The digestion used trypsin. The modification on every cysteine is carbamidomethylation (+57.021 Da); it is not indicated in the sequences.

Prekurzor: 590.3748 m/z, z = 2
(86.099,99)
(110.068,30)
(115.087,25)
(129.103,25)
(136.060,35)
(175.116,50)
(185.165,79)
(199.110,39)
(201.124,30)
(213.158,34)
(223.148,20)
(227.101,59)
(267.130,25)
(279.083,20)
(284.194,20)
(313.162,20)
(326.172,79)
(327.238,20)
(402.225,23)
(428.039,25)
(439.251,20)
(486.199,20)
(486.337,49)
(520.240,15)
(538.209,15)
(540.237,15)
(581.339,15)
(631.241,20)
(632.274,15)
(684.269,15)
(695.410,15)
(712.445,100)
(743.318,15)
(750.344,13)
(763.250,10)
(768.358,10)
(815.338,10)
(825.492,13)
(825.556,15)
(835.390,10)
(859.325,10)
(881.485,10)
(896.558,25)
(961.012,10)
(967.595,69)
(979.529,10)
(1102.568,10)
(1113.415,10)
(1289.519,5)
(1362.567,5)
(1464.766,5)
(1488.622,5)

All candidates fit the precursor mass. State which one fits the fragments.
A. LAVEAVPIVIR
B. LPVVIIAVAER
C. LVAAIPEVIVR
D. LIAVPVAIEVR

C, which is LVAAIPEVIVR.

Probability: 0.99
Assignments: 86.10 -> imm(L/I), 175.12 -> y(1), 185.17 -> a(2), 199.11 -> int PE-CO, 213.16 -> b(2), 227.10 -> int PE, 284.19 -> b(3), 326.17 -> int PEV, 439.25 -> int IPEV, 486.34 -> y(4), 695.41 -> y(6)-NH3, 712.45 -> y(6), 825.49 -> y(7), 896.56 -> y(8), 967.60 -> y(9)